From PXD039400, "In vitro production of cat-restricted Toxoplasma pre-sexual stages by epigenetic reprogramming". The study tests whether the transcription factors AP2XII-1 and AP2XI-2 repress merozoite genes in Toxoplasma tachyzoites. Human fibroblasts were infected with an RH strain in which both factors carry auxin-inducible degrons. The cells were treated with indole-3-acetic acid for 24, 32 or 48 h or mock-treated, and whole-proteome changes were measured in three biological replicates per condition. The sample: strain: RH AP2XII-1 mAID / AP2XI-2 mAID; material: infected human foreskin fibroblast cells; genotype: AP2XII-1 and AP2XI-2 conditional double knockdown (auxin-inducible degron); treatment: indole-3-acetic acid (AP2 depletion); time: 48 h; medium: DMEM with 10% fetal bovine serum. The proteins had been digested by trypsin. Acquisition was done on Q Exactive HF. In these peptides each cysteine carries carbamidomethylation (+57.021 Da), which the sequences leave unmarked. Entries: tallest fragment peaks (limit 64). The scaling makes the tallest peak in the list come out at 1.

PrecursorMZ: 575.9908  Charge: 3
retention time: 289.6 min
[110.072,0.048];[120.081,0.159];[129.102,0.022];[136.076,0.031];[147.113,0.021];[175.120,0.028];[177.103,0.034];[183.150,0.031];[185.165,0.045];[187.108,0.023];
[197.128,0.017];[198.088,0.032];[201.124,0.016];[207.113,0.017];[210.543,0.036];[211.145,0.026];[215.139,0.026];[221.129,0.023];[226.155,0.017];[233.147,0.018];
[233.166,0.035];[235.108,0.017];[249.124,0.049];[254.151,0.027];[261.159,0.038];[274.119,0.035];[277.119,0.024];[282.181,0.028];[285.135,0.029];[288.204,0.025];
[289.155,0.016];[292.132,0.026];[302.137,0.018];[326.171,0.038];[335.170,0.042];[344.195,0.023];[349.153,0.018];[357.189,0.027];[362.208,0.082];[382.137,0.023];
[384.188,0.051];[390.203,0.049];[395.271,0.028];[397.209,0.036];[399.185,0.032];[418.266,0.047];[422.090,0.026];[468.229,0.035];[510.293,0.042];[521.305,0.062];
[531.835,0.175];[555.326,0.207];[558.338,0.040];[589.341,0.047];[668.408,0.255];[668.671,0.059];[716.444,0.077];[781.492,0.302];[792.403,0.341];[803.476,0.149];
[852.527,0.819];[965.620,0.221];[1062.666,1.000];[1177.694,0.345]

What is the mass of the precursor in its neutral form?
1724.951 Da, from (m/z − 1.00728) × 3.

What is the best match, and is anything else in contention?
1. ASGFSVDPLALLHASLK (confidence 0.99)

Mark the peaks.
[(110.072, "immonium H"), (120.081, "immonium F"), (129.102, "y1-H2O+"), (147.113, "y1+"), (183.150, "int PL-CO"), (187.108, "int SV"), (198.088, "b3-H2O+"), (201.124, "y4-NH3++"), (207.113, "int FS-CO"), (211.145, "int PL"), (235.108, "int FS"), (282.181, "int PLA"), (326.171, "int DPL"), (397.209, "int DPLA"), (399.185, "int SVDP"), (418.266, "y4+"), (531.835, "y10++"), (555.326, "y5+"), (668.408, "y6+"), (781.492, "y7+"), (852.527, "y8+"), (965.620, "y9+"), (1062.666, "y10+"), (1177.694, "y11+")]

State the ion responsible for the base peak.
The ion y10+ accounts for m/z 1062.666: the last 10 residues (PLALLHASLK), charge 1+.

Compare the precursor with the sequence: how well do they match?
Using the theoretical m/z of 575.9893, one obtains an error of +2.6 ppm.